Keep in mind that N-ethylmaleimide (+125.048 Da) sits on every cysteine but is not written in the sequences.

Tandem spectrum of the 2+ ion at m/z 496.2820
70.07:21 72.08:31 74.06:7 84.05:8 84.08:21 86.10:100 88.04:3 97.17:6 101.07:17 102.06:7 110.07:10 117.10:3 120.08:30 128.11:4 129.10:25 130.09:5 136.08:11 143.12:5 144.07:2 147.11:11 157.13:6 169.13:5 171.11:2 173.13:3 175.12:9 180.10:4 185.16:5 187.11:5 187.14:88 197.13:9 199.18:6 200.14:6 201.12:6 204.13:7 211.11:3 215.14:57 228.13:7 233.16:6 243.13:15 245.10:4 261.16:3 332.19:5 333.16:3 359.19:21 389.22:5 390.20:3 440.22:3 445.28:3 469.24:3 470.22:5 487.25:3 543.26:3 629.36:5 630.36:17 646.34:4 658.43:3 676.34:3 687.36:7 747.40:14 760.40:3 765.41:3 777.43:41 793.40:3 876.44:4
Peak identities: 147.11 (y1), 332.19 (y3), 445.28 (y4), 630.36 (y6), 777.43 (y7), 389.22 (y7 2+), 215.14 (b2), 129.10 (y1-H2O), 130.09 (y1-NH3), 200.14 (y2-H2O), 201.12 (y2-NH3), 760.40 (y7-NH3), 197.13 (b2-H2O), 74.06 (a1), 187.14 (a2), 228.13 (int(LN)), 233.16 (int(LF-CO)), 261.16 (int(LF)), 333.16 (int(FGQ)), 84.05 (imm. Q-NH3), 84.08 (imm. K-NH3), 86.10 (imm. L/I), 101.07 (imm. Q), 120.08 (imm. F)
Best candidate: TLFGQLNAK
Confidence: firm
Chemical formula: C45H74N12O13
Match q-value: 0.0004
Taxon: Drosophila melanogaster
Neutral mass: 990.549 Da
Order taken from the database: T1-L2, G4-Q5, N7-A8

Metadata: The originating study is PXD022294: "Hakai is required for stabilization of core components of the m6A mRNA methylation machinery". Organism(s): Drosophila melanogaster. Recorded for this sample: strain: S2R+; material: cells; genotype: control knockdown (lacZ dsRNA). enzyme=trypsin. How were the spectra acquired? On Q Exactive Plus, using HCD.